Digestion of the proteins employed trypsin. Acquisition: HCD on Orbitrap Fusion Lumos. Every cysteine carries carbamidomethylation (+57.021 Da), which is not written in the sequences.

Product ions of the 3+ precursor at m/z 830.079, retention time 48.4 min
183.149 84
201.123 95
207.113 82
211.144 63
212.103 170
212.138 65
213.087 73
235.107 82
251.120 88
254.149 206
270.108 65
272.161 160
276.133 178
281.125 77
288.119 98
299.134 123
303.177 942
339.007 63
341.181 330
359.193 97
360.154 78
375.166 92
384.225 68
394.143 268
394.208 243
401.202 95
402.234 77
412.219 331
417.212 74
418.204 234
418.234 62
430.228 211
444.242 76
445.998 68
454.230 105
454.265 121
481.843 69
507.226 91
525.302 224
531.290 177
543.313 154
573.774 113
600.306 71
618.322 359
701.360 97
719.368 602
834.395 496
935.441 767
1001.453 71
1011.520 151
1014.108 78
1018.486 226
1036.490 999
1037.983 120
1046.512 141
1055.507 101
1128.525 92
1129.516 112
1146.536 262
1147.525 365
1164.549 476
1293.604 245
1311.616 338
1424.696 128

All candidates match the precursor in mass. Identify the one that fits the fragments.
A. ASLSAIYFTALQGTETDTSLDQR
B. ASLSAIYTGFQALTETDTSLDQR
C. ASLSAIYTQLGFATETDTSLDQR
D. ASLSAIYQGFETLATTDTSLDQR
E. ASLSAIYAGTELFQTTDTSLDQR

E fits best.

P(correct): 0.99
Explained peaks: int. SL at 201.123 | int. YA-CO at 207.113 | int. YA at 235.107 | b3-H2O at 254.149 | int. GTE-H2O at 270.108 | b3 at 272.161 | int. FQ at 276.133 | int. GTE at 288.119 | y2 at 303.177 | b4-H2O at 341.181 | b4 at 359.193 | int. GTEL at 401.202 | a5 at 402.234 | b5-H2O at 412.219 | y3 at 418.204 | b5 at 430.228 | b6-H2O at 525.302 | y4 at 531.290 | b6 at 543.313 | y10-H2O++ at 573.774 | y5-H2O at 600.306 | y5 at 618.322 | y6-H2O at 701.360 | y6 at 719.368 | y7 at 834.395 | y8 at 935.441 | y9-H2O at 1018.486 | y9 at 1036.490 | b11-H2O at 1046.512 | y10-H2O at 1146.536 | y10-NH3 at 1147.525 | y10 at 1164.549 | y11-H2O at 1293.604 | y11 at 1311.616 | y12 at 1424.696